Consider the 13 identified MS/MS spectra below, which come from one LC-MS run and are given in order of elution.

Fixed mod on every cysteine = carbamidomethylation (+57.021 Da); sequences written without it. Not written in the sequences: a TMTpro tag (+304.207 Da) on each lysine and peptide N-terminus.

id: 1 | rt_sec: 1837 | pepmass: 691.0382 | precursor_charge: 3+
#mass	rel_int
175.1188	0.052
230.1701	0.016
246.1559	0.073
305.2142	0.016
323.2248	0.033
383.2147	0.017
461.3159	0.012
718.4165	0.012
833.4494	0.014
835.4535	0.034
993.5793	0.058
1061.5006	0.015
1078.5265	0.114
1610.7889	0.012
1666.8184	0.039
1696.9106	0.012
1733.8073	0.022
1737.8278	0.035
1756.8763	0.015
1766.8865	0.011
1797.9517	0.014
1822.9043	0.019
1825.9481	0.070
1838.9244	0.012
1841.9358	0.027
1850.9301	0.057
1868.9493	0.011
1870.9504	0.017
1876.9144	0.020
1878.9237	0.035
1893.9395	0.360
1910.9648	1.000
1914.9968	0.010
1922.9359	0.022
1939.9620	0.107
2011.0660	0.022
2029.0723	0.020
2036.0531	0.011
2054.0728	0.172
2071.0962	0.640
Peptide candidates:
1. RQEMNDKWEAR (0.90)
Modifications: only the fixed ones | Matched intensity: 34% | Bond coverage: 6 of 10
Ion assignments: y1 at 175.1188; y2 at 246.1559; y5 at 993.5793; y10 at 1610.7889; b1 at 461.3159; b3 at 718.4165; b6 at 1078.5265; b8 at 1696.9106; b9 at 1825.9481; b6-NH3 at 1061.5006; a9 at 1797.9517; precursor at 2071.0962; cleaved tag at 305.2142

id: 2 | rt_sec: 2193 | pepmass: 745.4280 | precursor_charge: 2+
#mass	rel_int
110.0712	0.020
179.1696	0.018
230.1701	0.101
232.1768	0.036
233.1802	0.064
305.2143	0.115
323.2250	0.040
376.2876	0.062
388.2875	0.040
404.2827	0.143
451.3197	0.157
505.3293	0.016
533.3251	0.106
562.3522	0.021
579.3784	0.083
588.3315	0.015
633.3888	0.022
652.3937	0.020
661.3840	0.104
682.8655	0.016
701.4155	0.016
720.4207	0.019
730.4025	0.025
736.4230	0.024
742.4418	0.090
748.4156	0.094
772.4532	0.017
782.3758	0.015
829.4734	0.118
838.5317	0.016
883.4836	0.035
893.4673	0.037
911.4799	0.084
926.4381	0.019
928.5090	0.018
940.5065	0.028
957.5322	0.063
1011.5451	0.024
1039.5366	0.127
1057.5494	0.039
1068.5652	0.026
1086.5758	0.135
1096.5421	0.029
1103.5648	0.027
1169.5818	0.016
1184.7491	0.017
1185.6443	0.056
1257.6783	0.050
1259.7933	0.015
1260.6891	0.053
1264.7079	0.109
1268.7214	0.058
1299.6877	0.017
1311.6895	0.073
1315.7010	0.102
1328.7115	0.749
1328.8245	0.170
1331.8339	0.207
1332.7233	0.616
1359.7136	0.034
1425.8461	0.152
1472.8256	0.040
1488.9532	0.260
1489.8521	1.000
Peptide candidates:
1. VEQSYQK (0.99)
Modifications: only the fixed ones | Matched intensity: 45% | Bond coverage: 6 of 6 | Taxon: Rattus norvegicus
Ion assignments: y1 at 451.3197; y2 at 579.3784; y3 at 742.4418; y4 at 829.4734; y5 at 957.5322; y6 at 1086.5758; b1 at 404.2827; b2 at 533.3251; b3 at 661.3840; b4 at 748.4156; b5 at 911.4799; b6 at 1039.5366; y2-NH3 at 562.3522; y5-NH3 at 940.5065; y6-H2O at 1068.5652; b4-H2O at 730.4025; b5-H2O at 893.4673; a1 at 376.2876; a2 at 505.3293; a3 at 633.3888; a4 at 720.4207; a5 at 883.4836; a6 at 1011.5451; precursor-H2O²⁺ at 736.4230; precursor at 1489.8521; cleaved tag at 305.2143

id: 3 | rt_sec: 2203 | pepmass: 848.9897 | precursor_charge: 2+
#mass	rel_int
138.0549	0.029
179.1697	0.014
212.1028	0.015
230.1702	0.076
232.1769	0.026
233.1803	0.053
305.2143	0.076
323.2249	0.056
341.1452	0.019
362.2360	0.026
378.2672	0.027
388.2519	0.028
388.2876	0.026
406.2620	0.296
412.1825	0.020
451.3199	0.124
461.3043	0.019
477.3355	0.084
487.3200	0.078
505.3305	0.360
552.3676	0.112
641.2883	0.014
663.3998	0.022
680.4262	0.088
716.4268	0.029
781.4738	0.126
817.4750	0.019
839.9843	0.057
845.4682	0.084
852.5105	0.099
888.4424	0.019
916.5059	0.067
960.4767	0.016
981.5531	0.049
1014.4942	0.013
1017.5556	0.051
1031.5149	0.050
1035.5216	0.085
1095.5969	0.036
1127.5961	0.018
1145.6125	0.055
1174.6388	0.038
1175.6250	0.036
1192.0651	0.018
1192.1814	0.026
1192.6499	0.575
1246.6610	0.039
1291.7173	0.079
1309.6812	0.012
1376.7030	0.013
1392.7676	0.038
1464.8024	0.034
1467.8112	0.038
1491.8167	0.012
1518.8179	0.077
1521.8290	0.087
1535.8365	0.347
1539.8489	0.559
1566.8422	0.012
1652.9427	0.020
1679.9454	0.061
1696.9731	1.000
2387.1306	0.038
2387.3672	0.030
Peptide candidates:
1. TVPNEATQTK (0.99)
Modifications: only the fixed ones | Matched intensity: 66% | Bond coverage: 9 of 9 | Taxon: Rattus norvegicus
Ion assignments: y1 at 451.3199; y2 at 552.3676; y3 at 680.4262; y4 at 781.4738; y5 at 852.5105; y6 at 981.5531; y7 at 1095.5969; y8 at 1192.6499; y9 at 1291.7173; b1 at 406.2620; b2 at 505.3305; b4 at 716.4268; b5 at 845.4682; b6 at 916.5059; b7 at 1017.5556; b8 at 1145.6125; b9 at 1246.6610; y3-NH3 at 663.3998; y8-H2O at 1174.6388; y8-NH3 at 1175.6250; b2-H2O at 487.3200; b8-H2O at 1127.5961; a1 at 378.2672; a2 at 477.3355; a5 at 817.4750; precursor-H2O²⁺ at 839.9843; precursor at 1696.9731; internal PN at 212.1028; internal PNE at 341.1452; internal PNEA at 412.1825; internal PNEATQ at 641.2883; cleaved tag at 305.2143

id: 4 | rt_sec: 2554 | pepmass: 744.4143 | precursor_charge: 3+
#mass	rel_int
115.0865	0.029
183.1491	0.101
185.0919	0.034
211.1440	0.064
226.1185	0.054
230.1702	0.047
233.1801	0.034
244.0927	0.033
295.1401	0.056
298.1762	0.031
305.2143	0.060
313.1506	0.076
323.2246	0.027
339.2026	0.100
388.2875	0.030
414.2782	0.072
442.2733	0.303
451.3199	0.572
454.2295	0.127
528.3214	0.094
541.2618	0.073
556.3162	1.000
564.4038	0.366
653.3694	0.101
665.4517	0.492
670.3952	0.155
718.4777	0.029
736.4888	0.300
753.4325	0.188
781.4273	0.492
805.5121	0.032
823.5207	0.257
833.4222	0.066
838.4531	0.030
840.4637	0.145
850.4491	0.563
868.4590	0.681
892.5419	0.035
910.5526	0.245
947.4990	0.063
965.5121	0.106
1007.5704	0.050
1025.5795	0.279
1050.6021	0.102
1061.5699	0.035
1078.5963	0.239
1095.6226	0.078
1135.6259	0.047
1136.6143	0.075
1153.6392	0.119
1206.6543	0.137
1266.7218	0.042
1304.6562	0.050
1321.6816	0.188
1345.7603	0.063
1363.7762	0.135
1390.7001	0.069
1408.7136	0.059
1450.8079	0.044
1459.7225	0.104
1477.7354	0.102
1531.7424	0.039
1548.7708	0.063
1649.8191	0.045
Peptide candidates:
1. HNPQSPLQDSSATLK (0.99)
Modifications: only the fixed ones | Matched intensity: 93% | Bond coverage: 14 of 14 | Taxon: Rattus norvegicus
Ion assignments: y1 at 451.3199; y2 at 564.4038; y3 at 665.4517; y4 at 736.4888; y5 at 823.5207; y6 at 910.5526; y7 at 1025.5795; y8 at 1153.6392; y9 at 1266.7218; y10 at 1363.7762; y11 at 1450.8079; b1 at 442.2733; b2 at 556.3162; b3 at 653.3694; b4 at 781.4273; b5 at 868.4590; b6 at 965.5121; b7 at 1078.5963; b8 at 1206.6543; b9 at 1321.6816; b10 at 1408.7136; y4-H2O at 718.4777; y5-H2O at 805.5121; y6-H2O at 892.5419; y7-H2O at 1007.5704; y8-H2O at 1135.6259; y8-NH3 at 1136.6143; y10-H2O at 1345.7603; b5-H2O at 850.4491; b6-H2O at 947.4990; b7-NH3 at 1061.5699; b9-NH3 at 1304.6562; b10-H2O at 1390.7001; b11-H2O at 1477.7354; b12-H2O at 1548.7708; b13-H2O at 1649.8191; a1 at 414.2782; a2 at 528.3214; a4 at 753.4325; a5 at 840.4637; a7 at 1050.6021; internal PL-CO at 183.1491; internal SP at 185.0919; internal PL at 211.1440; internal PQ at 226.1185; internal QD at 244.0927; internal PQS-H2O at 295.1401; internal SPL at 298.1762; internal PQS at 313.1506; internal PLQ at 339.2026; internal PLQD at 454.2295; internal PLQDS at 541.2618; cleaved tag at 305.2143

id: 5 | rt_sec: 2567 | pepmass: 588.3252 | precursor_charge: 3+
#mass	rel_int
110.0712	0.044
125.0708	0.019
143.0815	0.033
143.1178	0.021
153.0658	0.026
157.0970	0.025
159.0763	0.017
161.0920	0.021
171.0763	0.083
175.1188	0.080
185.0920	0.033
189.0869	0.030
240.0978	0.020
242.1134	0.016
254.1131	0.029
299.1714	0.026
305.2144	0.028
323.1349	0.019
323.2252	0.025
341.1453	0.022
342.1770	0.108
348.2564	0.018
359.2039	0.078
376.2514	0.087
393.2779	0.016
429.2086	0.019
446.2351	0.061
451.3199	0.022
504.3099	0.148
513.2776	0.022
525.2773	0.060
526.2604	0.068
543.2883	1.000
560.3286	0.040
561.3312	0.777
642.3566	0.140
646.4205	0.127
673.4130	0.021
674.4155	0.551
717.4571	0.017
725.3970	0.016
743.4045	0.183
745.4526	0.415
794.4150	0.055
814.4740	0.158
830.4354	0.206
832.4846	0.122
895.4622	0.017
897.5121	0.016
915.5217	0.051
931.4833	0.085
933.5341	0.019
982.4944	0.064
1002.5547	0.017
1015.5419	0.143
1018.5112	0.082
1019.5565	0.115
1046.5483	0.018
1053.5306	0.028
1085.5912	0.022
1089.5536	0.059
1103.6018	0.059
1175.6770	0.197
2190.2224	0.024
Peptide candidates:
1. AQGLASTSTVPSPSR (0.99)
Modifications: only the fixed ones | Matched intensity: 82% | Bond coverage: 13 of 14 | Taxon: Rattus norvegicus
Ion assignments: y1 at 175.1188; y3 at 359.2039; y4 at 446.2351; y5 at 543.2883; y6 at 642.3566; y7 at 743.4045; y8 at 830.4354; y9 at 931.4833; y10 at 1018.5112; y11 at 1089.5536; b1 at 376.2514; b2 at 504.3099; b3 at 561.3312; b4 at 674.4155; b5 at 745.4526; b6 at 832.4846; b7 at 933.5341; y3-NH3 at 342.1770; y4-NH3 at 429.2086; y5-H2O at 525.2773; y5-NH3 at 526.2604; y7-H2O at 725.3970; b6-H2O at 814.4740; b7-H2O at 915.5217; b8-H2O at 1002.5547; b9-H2O at 1103.6018; a1 at 348.2564; a4 at 646.4205; a5 at 717.4571; internal PS-CO at 157.0970; internal AS at 159.0763; internal ST-CO at 161.0920; internal ST-H2O at 171.0763; internal PS at 185.0920; internal ST at 189.0869; internal QGL at 299.1714; cleaved tag at 305.2144

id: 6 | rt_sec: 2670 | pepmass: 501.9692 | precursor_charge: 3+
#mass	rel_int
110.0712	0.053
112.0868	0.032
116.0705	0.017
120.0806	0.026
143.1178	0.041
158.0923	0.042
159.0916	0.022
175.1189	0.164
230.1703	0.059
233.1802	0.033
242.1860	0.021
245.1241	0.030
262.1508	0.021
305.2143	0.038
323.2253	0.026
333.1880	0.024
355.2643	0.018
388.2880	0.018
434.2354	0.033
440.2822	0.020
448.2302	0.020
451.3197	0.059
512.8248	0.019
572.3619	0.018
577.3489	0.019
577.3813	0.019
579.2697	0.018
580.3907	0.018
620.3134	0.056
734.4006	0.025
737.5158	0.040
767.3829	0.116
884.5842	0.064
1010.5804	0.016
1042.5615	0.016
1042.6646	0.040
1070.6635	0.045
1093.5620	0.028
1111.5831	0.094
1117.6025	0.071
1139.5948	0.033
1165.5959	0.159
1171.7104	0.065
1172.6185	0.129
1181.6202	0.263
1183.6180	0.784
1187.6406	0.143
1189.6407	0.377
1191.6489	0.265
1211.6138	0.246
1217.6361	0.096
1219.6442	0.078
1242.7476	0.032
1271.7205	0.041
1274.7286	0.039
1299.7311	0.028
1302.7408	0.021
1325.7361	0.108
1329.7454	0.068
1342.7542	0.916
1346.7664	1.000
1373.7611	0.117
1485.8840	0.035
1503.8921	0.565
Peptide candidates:
1. KFWTASR (0.90)
Modifications: only the fixed ones | Matched intensity: 21% | Bond coverage: 6 of 6 | Taxon: Rattus norvegicus
Ion assignments: y1 at 175.1189; y2 at 262.1508; y3 at 333.1880; y4 at 434.2354; y5 at 620.3134; y6 at 767.3829; b1 at 737.5158; b2 at 884.5842; b3 at 1070.6635; b4 at 1171.7104; b5 at 1242.7476; y1-NH3 at 158.0923; y2-NH3 at 245.1241; b4-H2O²⁺ at 577.3489; a3 at 1042.6646; precursor at 1503.8921; R-NH3 immonium at 112.0868; F immonium at 120.0806; W immonium at 159.0916; cleaved tag at 305.2143

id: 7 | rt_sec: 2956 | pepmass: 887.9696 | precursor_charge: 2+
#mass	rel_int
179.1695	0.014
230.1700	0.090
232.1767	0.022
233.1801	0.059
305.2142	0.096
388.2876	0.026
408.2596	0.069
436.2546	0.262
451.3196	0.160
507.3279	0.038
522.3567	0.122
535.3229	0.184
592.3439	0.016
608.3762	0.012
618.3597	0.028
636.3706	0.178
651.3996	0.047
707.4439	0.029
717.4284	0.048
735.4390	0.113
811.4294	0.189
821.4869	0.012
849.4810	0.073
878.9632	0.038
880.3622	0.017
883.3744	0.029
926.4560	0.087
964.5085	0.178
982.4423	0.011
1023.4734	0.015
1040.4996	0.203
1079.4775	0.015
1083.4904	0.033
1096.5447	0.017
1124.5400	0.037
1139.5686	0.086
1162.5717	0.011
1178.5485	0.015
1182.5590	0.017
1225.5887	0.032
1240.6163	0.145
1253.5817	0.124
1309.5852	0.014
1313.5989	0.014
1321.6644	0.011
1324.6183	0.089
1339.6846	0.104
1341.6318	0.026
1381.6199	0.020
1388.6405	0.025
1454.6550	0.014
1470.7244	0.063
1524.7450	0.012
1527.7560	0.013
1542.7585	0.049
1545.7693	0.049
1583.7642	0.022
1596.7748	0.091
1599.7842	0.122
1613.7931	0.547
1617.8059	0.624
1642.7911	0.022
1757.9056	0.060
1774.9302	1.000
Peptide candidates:
1. MVTVNDCEAK (0.99)
Modifications: only the fixed ones | Matched intensity: 64% | Bond coverage: 9 of 9 | Taxon: Rattus norvegicus
Ion assignments: y1 at 451.3196; y2 at 522.3567; y3 at 651.3996; y4 at 811.4294; y5 at 926.4560; y6 at 1040.4996; y7 at 1139.5686; y8 at 1240.6163; y9 at 1339.6846; b1 at 436.2546; b2 at 535.3229; b3 at 636.3706; b4 at 735.4390; b5 at 849.4810; b6 at 964.5085; b7 at 1124.5400; b8 at 1253.5817; b9 at 1324.6183; y6-NH3 at 1023.4734; y9-H2O at 1321.6644; b3-H2O at 618.3597; b4-H2O at 717.4284; a1 at 408.2596; a2 at 507.3279; a3 at 608.3762; a4 at 707.4439; a5 at 821.4869; a7 at 1096.5447; a8 at 1225.5887; precursor-H2O²⁺ at 878.9632; precursor at 1774.9302; cleaved tag at 305.2142

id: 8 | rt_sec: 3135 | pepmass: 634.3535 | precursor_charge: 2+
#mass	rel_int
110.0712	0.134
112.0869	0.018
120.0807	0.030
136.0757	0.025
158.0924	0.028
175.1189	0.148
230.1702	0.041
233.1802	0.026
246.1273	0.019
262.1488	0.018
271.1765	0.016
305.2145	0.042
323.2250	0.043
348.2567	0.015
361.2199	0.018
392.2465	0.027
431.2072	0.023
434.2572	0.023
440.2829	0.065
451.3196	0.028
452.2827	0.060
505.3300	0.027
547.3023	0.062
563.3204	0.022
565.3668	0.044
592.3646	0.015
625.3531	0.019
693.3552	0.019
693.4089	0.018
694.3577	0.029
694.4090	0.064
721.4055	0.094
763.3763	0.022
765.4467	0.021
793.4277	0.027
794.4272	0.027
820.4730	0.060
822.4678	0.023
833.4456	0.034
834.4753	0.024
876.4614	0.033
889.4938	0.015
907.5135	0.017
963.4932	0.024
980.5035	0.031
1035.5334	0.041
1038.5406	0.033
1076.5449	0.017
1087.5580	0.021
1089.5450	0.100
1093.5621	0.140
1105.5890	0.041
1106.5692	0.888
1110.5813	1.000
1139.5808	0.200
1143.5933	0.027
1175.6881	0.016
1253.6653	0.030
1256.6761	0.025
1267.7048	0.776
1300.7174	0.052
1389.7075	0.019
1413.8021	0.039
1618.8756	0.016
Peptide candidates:
1. SLSEVCLR (0.90)
Modifications: only the fixed ones | Matched intensity: 29% | Bond coverage: 7 of 7 | Taxon: Rattus norvegicus
Ion assignments: y1 at 175.1189; y4 at 547.3023; y6 at 763.3763; y7 at 876.4614; b1 at 392.2465; b2 at 505.3300; b3 at 592.3646; b4 at 721.4055; b5 at 820.4730; b6 at 980.5035; y1-NH3 at 158.0924; y2-NH3 at 271.1765; y3-NH3 at 431.2072; a4 at 693.4089; precursor-H2O²⁺ at 625.3531; precursor at 1267.7048; R-NH3 immonium at 112.0869; cleaved tag at 305.2145

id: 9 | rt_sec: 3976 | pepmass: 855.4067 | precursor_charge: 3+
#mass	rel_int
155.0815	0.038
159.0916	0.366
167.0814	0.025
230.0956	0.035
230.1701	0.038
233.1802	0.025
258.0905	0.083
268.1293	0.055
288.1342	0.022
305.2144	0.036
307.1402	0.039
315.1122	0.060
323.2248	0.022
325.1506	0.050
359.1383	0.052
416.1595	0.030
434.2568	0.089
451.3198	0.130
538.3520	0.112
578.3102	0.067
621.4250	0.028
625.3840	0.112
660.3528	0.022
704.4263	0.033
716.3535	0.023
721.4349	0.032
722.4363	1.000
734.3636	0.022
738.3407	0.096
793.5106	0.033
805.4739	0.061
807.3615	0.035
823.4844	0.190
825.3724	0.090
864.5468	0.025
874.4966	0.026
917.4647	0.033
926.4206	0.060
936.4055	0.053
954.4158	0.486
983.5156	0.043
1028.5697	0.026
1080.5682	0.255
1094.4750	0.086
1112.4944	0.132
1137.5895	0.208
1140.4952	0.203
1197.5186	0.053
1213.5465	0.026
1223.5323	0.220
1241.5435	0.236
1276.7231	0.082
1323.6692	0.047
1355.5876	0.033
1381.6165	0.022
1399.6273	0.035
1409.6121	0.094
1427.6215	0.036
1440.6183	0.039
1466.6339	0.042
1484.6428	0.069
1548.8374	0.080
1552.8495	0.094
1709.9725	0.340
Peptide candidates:
1. GSECSEWTWGPCTPSSK (0.99)
Modifications: only the fixed ones | Matched intensity: 77% | Bond coverage: 14 of 16 | Taxon: Rattus norvegicus
Ion assignments: y1 at 451.3198; y2 at 538.3520; y3 at 625.3840; y4 at 722.4363; y5 at 823.4844; y6 at 983.5156; y7 at 1080.5682; y8 at 1137.5895; y9 at 1323.6692; b3 at 578.3102; b4 at 738.3407; b5 at 825.3724; b6 at 954.4158; b7 at 1140.4952; b8 at 1241.5435; b9 at 1427.6215; b10 at 1484.6428; y4-H2O at 704.4263; y5-H2O at 805.4739; b5-H2O at 807.3615; b6-H2O at 936.4055; b8-H2O at 1223.5323; b9-H2O at 1409.6121; b10-H2O at 1466.6339; a6 at 926.4206; a7 at 1112.4944; a8 at 1213.5465; a9 at 1399.6273; internal GP at 155.0815; internal PC-CO at 230.0956; internal PC at 258.0905; internal WT at 288.1342; internal GPC at 315.1122; internal PCT at 359.1383; internal GPCT at 416.1595; W immonium at 159.0916; cleaved tag at 305.2144

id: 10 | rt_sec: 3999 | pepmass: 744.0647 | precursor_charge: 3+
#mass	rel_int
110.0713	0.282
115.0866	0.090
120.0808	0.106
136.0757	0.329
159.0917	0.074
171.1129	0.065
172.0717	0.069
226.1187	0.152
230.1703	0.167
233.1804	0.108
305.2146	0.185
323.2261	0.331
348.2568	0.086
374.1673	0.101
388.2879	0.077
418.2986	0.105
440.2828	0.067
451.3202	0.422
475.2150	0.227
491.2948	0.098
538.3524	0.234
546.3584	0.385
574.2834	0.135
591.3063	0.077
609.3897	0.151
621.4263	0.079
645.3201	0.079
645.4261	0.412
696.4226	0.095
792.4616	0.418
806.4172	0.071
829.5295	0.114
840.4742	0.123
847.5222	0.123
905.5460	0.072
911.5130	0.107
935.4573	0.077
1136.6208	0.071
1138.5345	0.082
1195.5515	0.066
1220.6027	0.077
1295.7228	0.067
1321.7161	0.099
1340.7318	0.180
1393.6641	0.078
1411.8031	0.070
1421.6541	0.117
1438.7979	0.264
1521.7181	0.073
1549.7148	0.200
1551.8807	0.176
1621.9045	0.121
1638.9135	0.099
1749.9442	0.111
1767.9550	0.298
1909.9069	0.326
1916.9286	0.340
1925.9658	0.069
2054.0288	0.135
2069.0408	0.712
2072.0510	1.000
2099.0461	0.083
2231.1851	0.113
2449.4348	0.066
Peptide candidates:
1. WWEEERYPEGIK (0.90)
Modifications: only the fixed ones | Matched intensity: 15% | Bond coverage: 7 of 11 | Taxon: Rattus norvegicus
Ion assignments: y1 at 451.3202; y3 at 621.4263; y5 at 847.5222; y8 at 1295.7228; b1 at 491.2948; b3 at 806.4172; b4 at 935.4573; b6 at 1220.6027; Y immonium at 136.0757; W immonium at 159.0917; cleaved tag at 305.2146

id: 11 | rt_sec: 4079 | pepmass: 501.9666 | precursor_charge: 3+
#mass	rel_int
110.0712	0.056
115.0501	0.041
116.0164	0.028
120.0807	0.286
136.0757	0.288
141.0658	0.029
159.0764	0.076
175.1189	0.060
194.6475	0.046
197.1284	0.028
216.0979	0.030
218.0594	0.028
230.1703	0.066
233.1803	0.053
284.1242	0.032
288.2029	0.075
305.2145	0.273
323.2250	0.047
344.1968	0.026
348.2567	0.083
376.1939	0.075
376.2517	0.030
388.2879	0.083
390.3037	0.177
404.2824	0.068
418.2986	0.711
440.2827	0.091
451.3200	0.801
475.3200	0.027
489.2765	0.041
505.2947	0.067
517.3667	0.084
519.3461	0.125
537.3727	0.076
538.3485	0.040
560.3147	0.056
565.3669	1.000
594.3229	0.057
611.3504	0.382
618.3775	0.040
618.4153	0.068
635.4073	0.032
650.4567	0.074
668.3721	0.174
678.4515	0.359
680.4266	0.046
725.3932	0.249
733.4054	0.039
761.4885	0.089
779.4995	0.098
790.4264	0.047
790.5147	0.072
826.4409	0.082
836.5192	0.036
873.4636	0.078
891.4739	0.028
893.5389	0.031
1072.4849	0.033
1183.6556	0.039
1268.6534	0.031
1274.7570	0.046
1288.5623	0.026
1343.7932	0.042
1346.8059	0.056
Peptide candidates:
1. IFLTGGCK (0.99)
Modifications: only the fixed ones | Matched intensity: 68% | Bond coverage: 7 of 7 | Taxon: Rattus norvegicus
Ion assignments: y1 at 451.3200; y2 at 611.3504; y3 at 668.3721; y4 at 725.3932; y5 at 826.4409; b1 at 418.2986; b2 at 565.3669; b3 at 678.4515; b4 at 779.4995; b5 at 836.5192; b6 at 893.5389; y2-NH3 at 594.3229; b4-H2O at 761.4885; a1 at 390.3037; a2 at 537.3727; a3 at 650.4567; internal GG at 115.0501; internal TG-H2O at 141.0658; internal TG at 159.0764; internal TGG at 216.0979; internal GC at 218.0594; F immonium at 120.0807; cleaved tag at 305.2145

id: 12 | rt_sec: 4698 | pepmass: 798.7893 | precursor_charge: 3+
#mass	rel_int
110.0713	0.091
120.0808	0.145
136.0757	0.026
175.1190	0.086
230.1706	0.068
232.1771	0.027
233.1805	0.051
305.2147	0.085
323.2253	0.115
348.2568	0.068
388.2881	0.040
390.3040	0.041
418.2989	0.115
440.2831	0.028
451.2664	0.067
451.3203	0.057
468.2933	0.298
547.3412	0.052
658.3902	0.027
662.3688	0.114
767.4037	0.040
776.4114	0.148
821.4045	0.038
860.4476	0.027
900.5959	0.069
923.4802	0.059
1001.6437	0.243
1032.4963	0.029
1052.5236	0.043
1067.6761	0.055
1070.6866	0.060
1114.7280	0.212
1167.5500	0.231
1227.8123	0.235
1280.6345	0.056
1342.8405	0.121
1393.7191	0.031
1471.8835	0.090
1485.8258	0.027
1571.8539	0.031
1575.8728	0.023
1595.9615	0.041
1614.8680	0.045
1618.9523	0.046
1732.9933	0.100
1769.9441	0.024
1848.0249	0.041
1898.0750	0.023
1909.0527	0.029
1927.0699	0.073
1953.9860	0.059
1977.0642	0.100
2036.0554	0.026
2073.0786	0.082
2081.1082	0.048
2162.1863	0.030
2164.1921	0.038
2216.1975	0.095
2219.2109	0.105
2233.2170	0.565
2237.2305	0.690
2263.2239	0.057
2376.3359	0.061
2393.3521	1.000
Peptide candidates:
1. IEDNFEDIITKPPVR (0.99)
Modifications: only the fixed ones | Matched intensity: 43% | Bond coverage: 12 of 14 | Taxon: Rattus norvegicus
Ion assignments: y1 at 175.1190; y4 at 468.2933; y5 at 900.5959; y6 at 1001.6437; y7 at 1114.7280; y8 at 1227.8123; y9 at 1342.8405; y10 at 1471.8835; y11 at 1618.9523; y12 at 1732.9933; y13 at 1848.0249; y14 at 1977.0642; b1 at 418.2989; b2 at 547.3412; b3 at 662.3688; b4 at 776.4114; b5 at 923.4802; b6 at 1052.5236; b7 at 1167.5500; b8 at 1280.6345; b9 at 1393.7191; b11 at 1927.0699; y4-NH3 at 451.2664; b11-H2O at 1909.0527; a1 at 390.3040; F immonium at 120.0808; cleaved tag at 305.2147

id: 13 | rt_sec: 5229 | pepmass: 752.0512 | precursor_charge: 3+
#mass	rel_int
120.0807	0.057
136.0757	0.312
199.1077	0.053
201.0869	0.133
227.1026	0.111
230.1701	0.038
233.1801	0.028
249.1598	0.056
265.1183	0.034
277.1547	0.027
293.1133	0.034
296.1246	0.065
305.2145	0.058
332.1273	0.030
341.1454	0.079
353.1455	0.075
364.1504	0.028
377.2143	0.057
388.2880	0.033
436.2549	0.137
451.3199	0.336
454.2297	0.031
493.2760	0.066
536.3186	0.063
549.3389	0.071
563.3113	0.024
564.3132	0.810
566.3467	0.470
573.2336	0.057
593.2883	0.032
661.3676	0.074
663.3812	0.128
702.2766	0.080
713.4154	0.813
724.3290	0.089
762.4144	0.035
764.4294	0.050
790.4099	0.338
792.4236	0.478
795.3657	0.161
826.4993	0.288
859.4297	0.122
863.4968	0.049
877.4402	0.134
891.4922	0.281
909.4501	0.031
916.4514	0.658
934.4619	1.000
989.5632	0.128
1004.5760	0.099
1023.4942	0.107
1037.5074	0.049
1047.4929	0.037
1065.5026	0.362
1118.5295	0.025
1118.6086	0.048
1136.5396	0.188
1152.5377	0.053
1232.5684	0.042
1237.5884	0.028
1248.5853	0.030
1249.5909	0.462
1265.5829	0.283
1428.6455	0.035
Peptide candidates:
1. MGAPESGMAEYLFDK (0.99)
Modifications: only the fixed ones | Matched intensity: 74% | Bond coverage: 14 of 14
Ion assignments: y1 at 451.3199; y2 at 566.3467; y3 at 713.4154; y4 at 826.4993; y5 at 989.5632; y6 at 1118.6086; b1 at 436.2549; b2 at 493.2760; b3 at 564.3132; b4 at 661.3676; b5 at 790.4099; b6 at 877.4402; b7 at 934.4619; b8 at 1065.5026; b9 at 1136.5396; b10 at 1265.5829; b11 at 1428.6455; b6-H2O at 859.4297; b7-H2O at 916.4514; b8-H2O at 1047.4929; b9-H2O at 1118.5295; a3 at 536.3186; a5 at 762.4144; a8 at 1037.5074; a10 at 1237.5884; internal PE-CO at 199.1077; internal AE at 201.0869; internal PE at 227.1026; internal YL-CO at 249.1598; internal EY-CO at 265.1183; internal YL at 277.1547; internal EY at 293.1133; internal MAE at 332.1273; internal AEY at 364.1504; internal PESGMA at 573.2336; F immonium at 120.0807; Y immonium at 136.0757; cleaved tag at 305.2145

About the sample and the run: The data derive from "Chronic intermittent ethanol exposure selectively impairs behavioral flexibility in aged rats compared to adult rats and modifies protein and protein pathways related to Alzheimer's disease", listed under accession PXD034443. Sample: Rattus norvegicus. Sample conditions: material: hippocampus; time: aged (70 weeks old at start); tmt mix: ethanol gavage and water gavage rats; fraction: 1. The digest was prepared with trypsin. Measurements were performed with Q Exactive HF as the instrument.